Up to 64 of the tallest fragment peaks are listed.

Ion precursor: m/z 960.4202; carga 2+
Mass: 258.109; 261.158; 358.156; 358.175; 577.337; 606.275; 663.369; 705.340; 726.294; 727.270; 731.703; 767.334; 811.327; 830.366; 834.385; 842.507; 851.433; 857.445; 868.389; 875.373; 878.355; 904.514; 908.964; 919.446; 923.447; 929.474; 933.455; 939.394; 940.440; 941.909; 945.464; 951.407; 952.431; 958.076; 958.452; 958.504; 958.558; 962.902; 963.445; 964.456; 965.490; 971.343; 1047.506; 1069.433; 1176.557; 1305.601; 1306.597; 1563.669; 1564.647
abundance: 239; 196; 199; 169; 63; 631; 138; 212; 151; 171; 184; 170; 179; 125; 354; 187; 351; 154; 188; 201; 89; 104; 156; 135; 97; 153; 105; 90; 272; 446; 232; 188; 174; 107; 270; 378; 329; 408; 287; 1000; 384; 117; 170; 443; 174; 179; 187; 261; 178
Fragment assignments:
261.158	y2 +NK
606.275	y5 +ESE
705.340	y6 +V
834.385	y7 +E
933.455	y8 +V
1047.506	y9 +N
1176.557	y10 +E
1305.601	y11 +E
1563.669	y13 +EE
258.109	b2 +QE
726.294	b6-H2O
727.270	b6-NH3
1069.433	b9-NH3
951.407	precursor-H2O²⁺
1306.597	y11 isotope
Likeliest peptide: QEVEEEENVEVESENK (prob. 0.99)
Modifications: none
Chemical formula: C77H122N20O37
Calculated monoisotopic mass: 1918.8280 Da
Precursor mass error: -1.1 ppm
Explained intensity: 32%
Bonds covered: 10 of 15
Observed mass: 1918.826 Da
Order taken from the database: Q1-E2, E12-E14, N15-K16

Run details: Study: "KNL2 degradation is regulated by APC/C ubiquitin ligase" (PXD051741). The analysed material came from Arabidopsis thaliana. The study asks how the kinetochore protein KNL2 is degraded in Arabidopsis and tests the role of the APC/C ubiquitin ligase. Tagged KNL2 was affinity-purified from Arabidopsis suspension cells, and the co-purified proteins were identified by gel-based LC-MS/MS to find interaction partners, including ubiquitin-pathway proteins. Recorded for this sample: extract: IgG bead affinity purification, in-gel tryptic digest. Proteolysis: trypsin. Acquired on maXis.